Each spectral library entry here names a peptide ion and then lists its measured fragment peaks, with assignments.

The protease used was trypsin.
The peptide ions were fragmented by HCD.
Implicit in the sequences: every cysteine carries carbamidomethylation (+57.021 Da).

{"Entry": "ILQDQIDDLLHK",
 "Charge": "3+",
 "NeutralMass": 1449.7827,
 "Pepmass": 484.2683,
 "peaks": [[155.0821, 163], [156.0757, 53], [173.0919, 66], [175.0874, 107], [175.1194, 133], [197.1282, 67], [199.1810, 364, "a2"], [201.1250, 90], [213.0877, 121], [217.0976, 119], [227.0667, 83], [227.1759, 92, "b2"], [234.1242, 747], [241.6129, 72], [242.1511, 85], [244.0930, 145], [251.1506, 63], [253.1664, 53], [262.1181, 86], [266.1625, 88, "y2-H2O"], [270.1923, 53], [284.1715, 247, "y2"], [318.1201, 54], [320.1623, 251], [325.1881, 51], [335.1488, 69], [355.1252, 173], [357.1784, 74], [360.1564, 83], [372.1536, 60], [385.2185, 76], [397.2566, 84, "y3"], [431.7171, 78], [465.1937, 69], [466.7212, 384], [476.2613, 147], [477.2667, 190], [482.2180, 724], [488.2531, 80], [510.3459, 63, "y4"], [541.7763, 52], [589.3461, 360], [590.3497, 599], [594.2924, 73], [595.3023, 190], [603.8091, 99, "y10-H2O++"], [604.3028, 118, "y10-NH3++"], [613.2739, 54], [625.3648, 139, "y5"], [693.3557, 224], [704.3762, 395], [705.3769, 999], [707.3671, 57], [740.3962, 291, "y6"], [742.3694, 90], [807.4161, 80], [840.4266, 107], [852.4471, 160], [853.4782, 196, "y7"], [861.4252, 52], [862.4250, 361], [954.4537, 283], [981.5372, 65, "y8"], [1096.5596, 126, "y9"]]}
Est. probability: 99%

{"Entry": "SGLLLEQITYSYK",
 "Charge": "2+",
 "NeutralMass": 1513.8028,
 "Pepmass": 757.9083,
 "peaks": [[159.0918, 76], [173.1287, 44], [183.1499, 63], [192.1022, 57], [193.0975, 40], [199.0717, 33], [199.1811, 52], [201.1241, 47], [211.1441, 87], [217.0822, 34], [226.1552, 49], [227.1764, 30], [237.1238, 999], [242.1504, 24], [244.1660, 231], [258.1452, 219, "b3"], [265.1188, 216], [283.1443, 31], [293.1136, 40], [299.1381, 38], [312.1558, 42], [330.1676, 34], [331.1986, 111], [343.2379, 35], [371.2352, 59], [385.1719, 59], [394.1613, 31], [397.2092, 42, "y3"], [402.2379, 45], [513.2686, 25], [530.2942, 90], [560.2669, 44, "y4"], [638.3514, 41], [643.3848, 83], [661.3192, 64, "y5"], [669.2886, 34], [722.3088, 34], [730.3454, 28], [740.3143, 60], [774.4052, 35, "y6"], [775.4167, 47], [839.4288, 28], [885.4440, 25, "y7-NH3"], [902.4645, 55, "y7"], [903.5267, 49], [905.4833, 24], [939.4979, 37], [939.9838, 59], [975.4448, 24], [995.0095, 33], [1004.0129, 68], [1006.5153, 31], [1031.5087, 136, "y8"], [1032.5334, 103], [1033.5588, 31], [1077.5519, 33], [1144.5924, 125, "y9"], [1147.5979, 132], [1205.6293, 30], [1257.6864, 37, "y10"], [1258.6718, 26], [1275.6960, 77], [1461.7609, 33], [1548.7925, 33]]}
Est. probability: 99%

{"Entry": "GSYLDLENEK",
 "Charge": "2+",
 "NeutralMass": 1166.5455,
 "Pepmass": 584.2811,
 "peaks": [[129.1022, 280, "y1-H2O"], [130.0864, 85, "y1-NH3"], [136.0759, 999, "imm(Y)"], [136.0892, 48], [147.1134, 172, "y1"], [156.0773, 73], [175.1208, 65], [189.1896, 38], [201.1250, 50, "int LD-CO"], [229.1177, 45, "int LD"], [241.1024, 39], [249.1603, 110], [258.1458, 46, "y2-H2O"], [280.1259, 38, "a3"], [281.1531, 37], [290.1141, 225, "b3-H2O"], [308.1240, 66, "b3"], [390.1987, 134, "y3"], [471.2212, 40], [494.4011, 39], [501.2320, 40, "y4-H2O"], [519.2366, 57, "y4"], [632.3214, 121, "y5"], [730.3219, 50, "y6-NH3"], [747.3536, 483, "y6"], [860.4326, 249, "y7"], [861.4224, 42], [1023.5110, 52, "y8"]]}
Est. probability: 99%